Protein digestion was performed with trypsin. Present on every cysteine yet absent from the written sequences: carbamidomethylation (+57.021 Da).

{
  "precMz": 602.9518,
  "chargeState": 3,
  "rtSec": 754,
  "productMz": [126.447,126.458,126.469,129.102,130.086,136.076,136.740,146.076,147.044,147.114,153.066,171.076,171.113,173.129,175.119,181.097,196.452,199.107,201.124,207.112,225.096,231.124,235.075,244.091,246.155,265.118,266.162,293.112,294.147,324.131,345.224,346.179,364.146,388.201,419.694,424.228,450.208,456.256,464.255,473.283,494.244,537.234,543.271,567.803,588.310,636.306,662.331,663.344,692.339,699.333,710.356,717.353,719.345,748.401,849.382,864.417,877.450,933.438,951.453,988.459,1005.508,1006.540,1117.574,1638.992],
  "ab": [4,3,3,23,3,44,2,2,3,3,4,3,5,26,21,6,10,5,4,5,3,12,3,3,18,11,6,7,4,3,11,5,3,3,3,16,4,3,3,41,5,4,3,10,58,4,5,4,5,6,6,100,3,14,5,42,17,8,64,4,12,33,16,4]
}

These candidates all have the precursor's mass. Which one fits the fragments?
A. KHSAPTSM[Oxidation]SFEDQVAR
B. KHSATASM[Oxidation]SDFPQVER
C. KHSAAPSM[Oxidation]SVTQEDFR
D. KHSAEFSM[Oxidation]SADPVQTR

A fits best. b and y ion matches: 10 for A, 4 for B, 3 for C and 3 for D.

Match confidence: 0.99
Fragment assignments:
- y1 +R, 175.119
- y2 +A, 246.155
- y3 +V, 345.224
- y4 +Q, 473.283
- y5 +D, 588.310
- y6 +E, 717.353
- y7 +F, 864.417
- y8 +S, 951.453
- b2 +KH, 266.162
- b4 +SA, 424.228
- y4-NH3, 456.256
- y8-H2O, 933.438
- b7-NH3, 692.339
- b7-H2O++, 346.179
- b8-H2O++, 419.694
- b10-NH3++, 537.234
- internal VA, 171.113
- internal PT-H2O, 181.097
- internal PT, 199.107
- internal HS, 225.096
- internal SM[Oxidation], 235.075
- internal DQ, 244.091